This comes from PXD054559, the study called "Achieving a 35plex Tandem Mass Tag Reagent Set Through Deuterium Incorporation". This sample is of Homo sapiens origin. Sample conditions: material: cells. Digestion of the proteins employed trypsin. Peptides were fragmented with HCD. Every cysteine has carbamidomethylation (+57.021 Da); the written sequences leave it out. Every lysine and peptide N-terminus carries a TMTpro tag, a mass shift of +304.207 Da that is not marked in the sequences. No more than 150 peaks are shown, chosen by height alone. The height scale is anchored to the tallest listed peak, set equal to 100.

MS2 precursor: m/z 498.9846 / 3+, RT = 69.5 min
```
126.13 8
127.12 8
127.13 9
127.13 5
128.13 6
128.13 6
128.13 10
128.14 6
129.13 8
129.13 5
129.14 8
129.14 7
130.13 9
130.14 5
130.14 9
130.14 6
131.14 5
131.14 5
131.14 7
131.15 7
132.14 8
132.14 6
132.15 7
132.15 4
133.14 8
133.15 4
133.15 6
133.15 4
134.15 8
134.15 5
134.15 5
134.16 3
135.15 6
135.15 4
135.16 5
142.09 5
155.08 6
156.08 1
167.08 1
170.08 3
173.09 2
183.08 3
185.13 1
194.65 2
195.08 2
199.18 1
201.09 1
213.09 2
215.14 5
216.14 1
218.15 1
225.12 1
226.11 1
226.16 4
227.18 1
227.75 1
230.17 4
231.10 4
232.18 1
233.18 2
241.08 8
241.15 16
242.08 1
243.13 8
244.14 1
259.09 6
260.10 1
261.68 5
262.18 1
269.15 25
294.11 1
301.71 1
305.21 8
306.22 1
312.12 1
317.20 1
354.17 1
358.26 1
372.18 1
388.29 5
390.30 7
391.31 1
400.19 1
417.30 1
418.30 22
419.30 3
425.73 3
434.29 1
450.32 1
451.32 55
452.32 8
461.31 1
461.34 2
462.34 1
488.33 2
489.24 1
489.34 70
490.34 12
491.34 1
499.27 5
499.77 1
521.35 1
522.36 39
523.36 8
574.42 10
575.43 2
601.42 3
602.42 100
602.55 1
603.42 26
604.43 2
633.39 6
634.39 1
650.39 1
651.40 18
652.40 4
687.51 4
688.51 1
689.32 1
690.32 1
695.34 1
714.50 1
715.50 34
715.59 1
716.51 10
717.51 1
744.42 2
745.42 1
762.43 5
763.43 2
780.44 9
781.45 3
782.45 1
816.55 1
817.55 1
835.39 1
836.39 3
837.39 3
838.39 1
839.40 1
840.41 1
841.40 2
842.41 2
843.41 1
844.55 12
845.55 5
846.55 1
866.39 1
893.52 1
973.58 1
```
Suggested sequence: IALLEEAK - 0.90; else LALLEEAK - 0.05
PTMs: only the fixed ones; Molecular formula: C56[13C]14H121N11[15N]4O19; Calculated mass: 1493.9314 Da; Precursor mass error: +0.4 ppm
Peak identities (top candidate): 451.32: y1 +K, 226.16: y1++, 522.36: y2 +A, 261.68: y2++, 651.40: y3 +E, 780.44: y4 +E, 893.52: y5 +L, 418.30: b1 +I, 489.34: b2 +A, 602.42: b3 +L, 715.50: b4 +L, 844.55: b5 +E, 973.58: b6 +E, 434.29: y1-NH3, 633.39: y3-H2O, 317.20: y3-H2O++, 762.43: y4-H2O, 390.30: a1, 461.34: a2, 574.42: a3, 687.51: a4, 816.55: a5, 173.09: EA-CO internal, 183.08: EA-H2O internal, 185.13: AL internal, 199.18: LL-CO internal, 201.09: EA internal, 215.14: LE-CO internal, 225.12: LE-H2O internal, 227.18: LL internal, 231.10: EE-CO internal, 241.08: EE-H2O internal, 243.13: LE internal, 259.09: EE internal, 354.17: LEE-H2O internal, 372.18: LEE internal, 305.21: intact tag, 126.13: reporter, 127.12: reporter, 127.13: reporter, 127.13: reporter, 128.13: reporter, 128.13: reporter, 128.13: reporter, 128.14: reporter, 129.13: reporter, 129.13: reporter, 129.14: reporter, 129.14: reporter, 130.13: reporter, 130.14: reporter, 130.14: reporter, 130.14: reporter, 131.14: reporter, 131.14: reporter, 131.14: reporter, 131.15: reporter, 132.14: reporter, 132.14: reporter, 132.15: reporter, 132.15: reporter, 133.14: reporter, 133.15: reporter, 133.15: reporter, 133.15: reporter, 134.15: reporter, 134.15: reporter, 134.15: reporter, 134.16: reporter, 135.15: reporter, 135.15: reporter, 135.16: reporter, 216.14: LE-CO internal isotope, 242.08: EE-H2O internal isotope, 244.14: LE internal isotope, 260.10: EE internal isotope, 262.18: y2++ isotope, 306.22: intact tag isotope, 391.31: a1 isotope, 419.30: b1 isotope, 452.32: y1 isotope, 462.34: a2 isotope, 490.34: b2 isotope, 491.34: b2 2nd isotope, 523.36: y2 isotope, 575.43: a3 isotope, 603.42: b3 isotope, 604.43: b3 2nd isotope, 634.39: y3-H2O isotope, 652.40: y3 isotope, 688.51: a4 isotope, 716.51: b4 isotope, 717.51: b4 2nd isotope, 763.43: y4-H2O isotope, 781.45: y4 isotope, 782.45: y4 2nd isotope, 817.55: a5 isotope, 845.55: b5 isotope, 846.55: b5 2nd isotope